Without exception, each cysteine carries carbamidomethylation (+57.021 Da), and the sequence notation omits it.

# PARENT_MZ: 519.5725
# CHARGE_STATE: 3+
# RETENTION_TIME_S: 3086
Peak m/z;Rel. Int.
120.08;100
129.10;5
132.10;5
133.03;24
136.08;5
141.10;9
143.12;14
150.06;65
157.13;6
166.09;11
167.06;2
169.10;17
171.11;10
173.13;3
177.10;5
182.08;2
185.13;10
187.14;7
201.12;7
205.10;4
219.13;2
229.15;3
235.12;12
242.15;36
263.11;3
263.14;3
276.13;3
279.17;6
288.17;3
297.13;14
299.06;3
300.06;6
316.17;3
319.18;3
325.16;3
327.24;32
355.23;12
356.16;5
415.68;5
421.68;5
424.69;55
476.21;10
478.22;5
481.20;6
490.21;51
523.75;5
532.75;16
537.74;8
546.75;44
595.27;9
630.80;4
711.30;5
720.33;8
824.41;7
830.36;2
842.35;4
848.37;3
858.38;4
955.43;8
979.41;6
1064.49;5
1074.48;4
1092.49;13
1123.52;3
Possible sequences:
1. HPPTYHDMLPAFM	99%
Chemical formula: C72H101N17O18S2
Precursor mass error: +0.3 ppm
Cleavages seen: 7 of 12
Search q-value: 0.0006
From protein: Protein PRRC2B (PRRC2B, Q5JSZ5)
Location: 274-286
Peptide ends: one end was not made by the enzyme
Marked peaks: 150.06 = y1, 297.13 = y2, 235.12 = b2, 848.37 = b7, 424.69 = b7++, 979.41 = b8, 490.21 = b8++, 1092.49 = b9, 546.75 = b9++, 595.27 = b10++, 630.80 = b11++, 830.36 = b7-H2O, 415.68 = b7-H2O++, 481.20 = b8-H2O++, 1074.48 = b9-H2O, 537.74 = b9-H2O++, 1064.49 = a9, 141.10 = PA-CO internal, 169.10 = PA internal, 316.17 = PAF internal, 120.08 = Imm-F, 136.08 = Imm-Y

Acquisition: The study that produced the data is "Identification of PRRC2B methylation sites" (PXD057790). The sample is from Homo sapiens. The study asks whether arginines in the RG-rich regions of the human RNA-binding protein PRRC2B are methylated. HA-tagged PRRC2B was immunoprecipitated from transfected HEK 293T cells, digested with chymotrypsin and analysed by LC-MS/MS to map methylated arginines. Conditions of this sample: strain: HEK 293T; extract: chymotrypsin digest. The peptides come from proteins digested with chymotrypsin. Acquired on Q Exactive with HCD.